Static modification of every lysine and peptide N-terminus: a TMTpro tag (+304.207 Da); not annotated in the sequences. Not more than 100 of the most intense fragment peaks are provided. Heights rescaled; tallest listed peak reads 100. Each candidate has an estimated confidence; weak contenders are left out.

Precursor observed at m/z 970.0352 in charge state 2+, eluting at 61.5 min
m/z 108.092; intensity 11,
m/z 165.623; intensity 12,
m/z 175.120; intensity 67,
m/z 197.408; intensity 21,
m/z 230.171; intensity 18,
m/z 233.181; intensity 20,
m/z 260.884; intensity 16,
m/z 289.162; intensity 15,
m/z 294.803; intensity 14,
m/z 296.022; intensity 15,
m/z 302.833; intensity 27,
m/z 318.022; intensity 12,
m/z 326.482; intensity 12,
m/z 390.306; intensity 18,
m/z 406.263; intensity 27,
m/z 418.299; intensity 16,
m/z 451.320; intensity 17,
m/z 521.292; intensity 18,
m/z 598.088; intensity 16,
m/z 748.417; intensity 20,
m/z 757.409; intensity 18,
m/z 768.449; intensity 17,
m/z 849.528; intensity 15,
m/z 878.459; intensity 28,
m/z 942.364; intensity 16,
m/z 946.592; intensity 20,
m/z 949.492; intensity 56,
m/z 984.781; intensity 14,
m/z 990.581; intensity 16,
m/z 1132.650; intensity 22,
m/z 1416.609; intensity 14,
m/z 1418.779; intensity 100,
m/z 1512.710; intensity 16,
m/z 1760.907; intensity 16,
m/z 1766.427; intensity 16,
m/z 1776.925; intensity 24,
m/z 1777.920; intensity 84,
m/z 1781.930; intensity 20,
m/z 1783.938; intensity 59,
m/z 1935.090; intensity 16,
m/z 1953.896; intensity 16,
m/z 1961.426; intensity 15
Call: TDANTAALQAILYNR 99%
Mods: only the fixed ones
Monoisotopic mass: 1938.0495 Da
Residues whose order the peaks leave open: A3-T5, L8-Y13
Identified fragments: 1418.779 (y13), 175.120 (y1), 949.492 (b7), 878.459 (b6), 406.263 (b1), 1132.650 (y10), 521.292 (b2), 990.581 (y8), 289.162 (y2)

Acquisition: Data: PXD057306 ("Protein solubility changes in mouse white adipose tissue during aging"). The sample derives from Mus musculus. Conditions of this sample: run type: fraction series; material: white adipose tissue; fraction: basic pH reverse phase fraction 40. Digested with trypsin. MS2 spectra: HCD, acquired on Q Exactive HF.